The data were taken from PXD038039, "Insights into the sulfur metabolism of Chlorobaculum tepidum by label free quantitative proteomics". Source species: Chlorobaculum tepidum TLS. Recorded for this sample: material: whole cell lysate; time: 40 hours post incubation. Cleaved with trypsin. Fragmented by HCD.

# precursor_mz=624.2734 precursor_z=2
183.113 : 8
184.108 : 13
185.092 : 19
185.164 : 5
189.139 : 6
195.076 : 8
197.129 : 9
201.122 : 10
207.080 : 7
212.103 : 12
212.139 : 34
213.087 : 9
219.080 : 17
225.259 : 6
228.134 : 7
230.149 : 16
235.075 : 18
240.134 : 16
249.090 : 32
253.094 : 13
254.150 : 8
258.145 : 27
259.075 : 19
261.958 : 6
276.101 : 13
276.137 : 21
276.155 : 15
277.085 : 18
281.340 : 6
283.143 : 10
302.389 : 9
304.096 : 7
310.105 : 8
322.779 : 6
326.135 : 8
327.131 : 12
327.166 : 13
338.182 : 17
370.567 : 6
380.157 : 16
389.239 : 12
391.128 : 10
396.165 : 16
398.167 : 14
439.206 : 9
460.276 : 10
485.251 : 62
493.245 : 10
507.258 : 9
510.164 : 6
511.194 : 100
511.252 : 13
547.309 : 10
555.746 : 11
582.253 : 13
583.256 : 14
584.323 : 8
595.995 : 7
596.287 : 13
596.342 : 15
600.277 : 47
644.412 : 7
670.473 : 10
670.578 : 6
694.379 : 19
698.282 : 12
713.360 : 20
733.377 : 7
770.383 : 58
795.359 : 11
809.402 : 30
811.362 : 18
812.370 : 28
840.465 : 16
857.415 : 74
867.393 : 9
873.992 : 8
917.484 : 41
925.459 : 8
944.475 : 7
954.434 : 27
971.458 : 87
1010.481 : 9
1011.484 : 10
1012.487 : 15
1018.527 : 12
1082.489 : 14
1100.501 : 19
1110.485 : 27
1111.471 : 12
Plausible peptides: {"M(ox)ENSGLDFYR": 0.99}
Molecular formula: C53H78N14O19S
Calculated mass: 1246.5288 Da
Bond coverage: 8 of 9
Protein's organism: Chlorobaculum tepidum
Precursor neutral mass: 1246.532 Da
Fragment annotation: y8 = 971.458, y7 = 857.415, y3 = 485.251, y6 = 770.383, y4 = 600.277, a2 = 249.090, y8-NH3 = 954.434, int. SGL = 258.145, y5 = 713.360, y9 = 1100.501, b2-H2O = 259.075, b2 = 277.085, y2 = 338.182, int. SGL-H2O = 240.134, y9-H2O = 1082.489, y4-NH3 = 583.256, b3-CH4SO = 327.131, b3 = 391.128, b2-CH4SO = 213.087
Further peaks fit a co-eluting peptide: M(ox)KYDFSALEK/2 at m/z 624.30, with b2 = 276.137, y2 = 276.155, y3 = 389.239, y4 = 460.276, y5 = 547.309, y6 = 694.379, y7 = 809.402